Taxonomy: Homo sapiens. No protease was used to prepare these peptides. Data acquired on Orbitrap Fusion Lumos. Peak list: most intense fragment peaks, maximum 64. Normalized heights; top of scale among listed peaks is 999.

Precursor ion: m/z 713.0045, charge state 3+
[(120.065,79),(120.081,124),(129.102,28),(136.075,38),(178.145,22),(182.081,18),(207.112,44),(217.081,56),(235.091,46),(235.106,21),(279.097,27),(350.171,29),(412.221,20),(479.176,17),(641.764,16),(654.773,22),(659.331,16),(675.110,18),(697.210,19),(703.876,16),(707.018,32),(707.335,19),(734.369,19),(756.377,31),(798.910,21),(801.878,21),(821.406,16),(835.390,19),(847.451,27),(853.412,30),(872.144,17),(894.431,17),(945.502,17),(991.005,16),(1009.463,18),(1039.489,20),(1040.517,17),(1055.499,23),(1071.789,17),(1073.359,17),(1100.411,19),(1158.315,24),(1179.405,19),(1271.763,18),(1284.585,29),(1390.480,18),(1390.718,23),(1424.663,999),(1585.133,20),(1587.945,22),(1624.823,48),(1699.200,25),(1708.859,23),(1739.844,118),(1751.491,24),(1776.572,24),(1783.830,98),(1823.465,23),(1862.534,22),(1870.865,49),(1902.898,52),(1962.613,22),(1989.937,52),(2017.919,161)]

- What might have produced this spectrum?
  FSDEFKVETSNKVLDYDT 99%

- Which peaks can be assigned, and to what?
  2017.919 → b17
120.081 → imm F
1739.844 → b15
120.065 → y1
217.081 → y2-H2O
1902.898 → b16
1989.937 → y17
1624.823 → b14
235.091 → y2
207.112 → a2
136.075 → imm Y
756.377 → b13++
853.412 → b7
1284.585 → b11
235.106 → b2
707.335 → p-NH3+++
835.390 → b7-H2O
1009.463 → b17++
479.176 → b4
894.431 → y15++
821.406 → y14-NH3++